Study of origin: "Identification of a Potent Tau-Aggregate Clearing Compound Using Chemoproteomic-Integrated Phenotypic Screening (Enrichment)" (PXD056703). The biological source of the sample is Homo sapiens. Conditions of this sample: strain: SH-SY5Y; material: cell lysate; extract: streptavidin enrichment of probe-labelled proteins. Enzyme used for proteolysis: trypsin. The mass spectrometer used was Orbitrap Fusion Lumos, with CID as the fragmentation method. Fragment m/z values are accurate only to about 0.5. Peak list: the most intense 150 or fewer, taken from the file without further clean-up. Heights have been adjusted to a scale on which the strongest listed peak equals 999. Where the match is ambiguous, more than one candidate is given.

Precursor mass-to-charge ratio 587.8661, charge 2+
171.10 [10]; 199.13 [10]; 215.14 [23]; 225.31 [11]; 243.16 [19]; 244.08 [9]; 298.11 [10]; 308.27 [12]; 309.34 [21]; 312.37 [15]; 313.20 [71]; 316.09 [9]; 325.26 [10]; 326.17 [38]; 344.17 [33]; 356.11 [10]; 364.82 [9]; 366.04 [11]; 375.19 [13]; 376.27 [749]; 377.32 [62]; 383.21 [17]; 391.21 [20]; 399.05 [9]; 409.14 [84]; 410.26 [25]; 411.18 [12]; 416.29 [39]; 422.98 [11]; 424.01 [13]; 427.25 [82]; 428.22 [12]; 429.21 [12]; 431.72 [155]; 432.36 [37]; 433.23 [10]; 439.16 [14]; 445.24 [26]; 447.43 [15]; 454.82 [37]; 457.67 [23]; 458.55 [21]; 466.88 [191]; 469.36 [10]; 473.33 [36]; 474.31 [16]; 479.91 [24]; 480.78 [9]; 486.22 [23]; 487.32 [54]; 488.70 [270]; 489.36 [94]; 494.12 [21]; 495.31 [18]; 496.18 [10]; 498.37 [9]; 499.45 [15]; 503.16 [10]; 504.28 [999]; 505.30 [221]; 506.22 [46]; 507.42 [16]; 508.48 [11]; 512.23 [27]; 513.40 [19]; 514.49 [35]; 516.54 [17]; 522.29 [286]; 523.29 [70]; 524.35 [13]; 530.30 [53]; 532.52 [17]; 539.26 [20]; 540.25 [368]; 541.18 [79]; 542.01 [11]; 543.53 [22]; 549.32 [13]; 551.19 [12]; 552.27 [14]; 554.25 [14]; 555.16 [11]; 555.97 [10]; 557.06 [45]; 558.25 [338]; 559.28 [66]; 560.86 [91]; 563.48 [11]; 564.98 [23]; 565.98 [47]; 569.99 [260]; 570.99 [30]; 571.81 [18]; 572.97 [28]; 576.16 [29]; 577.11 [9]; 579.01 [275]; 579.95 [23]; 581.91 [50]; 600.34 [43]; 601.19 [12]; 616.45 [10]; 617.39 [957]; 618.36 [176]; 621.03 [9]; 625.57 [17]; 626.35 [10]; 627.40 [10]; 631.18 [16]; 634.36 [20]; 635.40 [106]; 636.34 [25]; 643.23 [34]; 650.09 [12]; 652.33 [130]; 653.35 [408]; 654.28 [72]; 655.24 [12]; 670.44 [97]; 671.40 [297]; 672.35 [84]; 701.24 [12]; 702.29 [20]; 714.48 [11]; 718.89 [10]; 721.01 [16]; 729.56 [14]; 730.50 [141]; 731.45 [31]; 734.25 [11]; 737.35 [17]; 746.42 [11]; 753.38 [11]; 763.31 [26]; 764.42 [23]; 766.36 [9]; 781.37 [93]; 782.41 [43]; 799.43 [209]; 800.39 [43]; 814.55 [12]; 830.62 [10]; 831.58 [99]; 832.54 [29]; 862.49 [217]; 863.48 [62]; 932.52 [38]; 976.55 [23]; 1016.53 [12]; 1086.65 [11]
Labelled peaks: 215.14 -> a2+, 326.17 -> b3-H2O+, 344.17 -> b3+, 376.27 -> y1+, 377.32 -> y1+ M+1, 416.29 -> y5++, 427.25 -> b4-H2O+, 428.22 -> b4-H2O+ M+1, 445.24 -> b4+, 466.88 -> y6++, 486.22 -> y2-H2O+, 487.32 -> y2-NH3+, 504.28 -> y2+, 505.30 -> y2+ M+1, 530.30 -> a5+, 540.25 -> b5-H2O+, 541.18 -> b5-H2O+ M+1, 558.25 -> b5+, 559.28 -> b5+ M+1, 579.01 -> precursor-H2O++, 600.34 -> y3-NH3+, 601.19 -> y3-NH3+ M+1, 617.39 -> y3+, 618.36 -> y3+ M+1, 653.35 -> b6-H2O+, 654.28 -> b6-H2O+ M+1, 671.40 -> b6+, 672.35 -> b6+ M+1, 730.50 -> y4+, 731.45 -> y4+ M+1, 781.37 -> b7-H2O+, 799.43 -> b7+, 800.39 -> b7+ M+1, 831.58 -> y5+, 832.54 -> y5+ M+1, 932.52 -> y6+
Rank 1: ELTTLLQK[+229.1629], probability 0.99
Elemental formula: C50[13C]4H96N11[15N]O16 | Calculated mass: 1173.7172 Da | Precursor mass error: +0.4 ppm | Explained intensity: 63% | Bonds covered: 6 of 7 | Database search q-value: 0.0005 | Protein: SUN domain-containing protein 1 (SUN1, O94901) | Residues: 385-392 | Measured neutral mass: 1173.718 Da | Order not shown by the fragments: E1-L2